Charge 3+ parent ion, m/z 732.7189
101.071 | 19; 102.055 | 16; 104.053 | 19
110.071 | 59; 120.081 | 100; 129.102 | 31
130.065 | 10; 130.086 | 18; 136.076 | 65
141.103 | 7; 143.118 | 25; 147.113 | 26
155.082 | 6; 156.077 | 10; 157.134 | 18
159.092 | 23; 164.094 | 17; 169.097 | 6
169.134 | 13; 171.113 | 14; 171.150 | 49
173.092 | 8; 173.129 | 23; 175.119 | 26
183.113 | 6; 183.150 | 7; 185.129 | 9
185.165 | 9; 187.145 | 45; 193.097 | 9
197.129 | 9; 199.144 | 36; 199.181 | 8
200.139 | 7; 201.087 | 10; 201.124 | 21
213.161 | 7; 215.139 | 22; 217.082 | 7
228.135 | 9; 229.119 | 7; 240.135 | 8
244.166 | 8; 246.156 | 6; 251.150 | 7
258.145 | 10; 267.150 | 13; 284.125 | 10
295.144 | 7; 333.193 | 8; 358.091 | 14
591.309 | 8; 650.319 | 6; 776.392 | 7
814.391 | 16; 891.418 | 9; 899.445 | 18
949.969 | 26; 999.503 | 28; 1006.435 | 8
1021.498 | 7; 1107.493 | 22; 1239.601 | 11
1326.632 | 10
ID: no confident match
Observed mass: 2195.135 Da

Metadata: Digestion protease: trypsin. Ion dissociation was performed by HCD.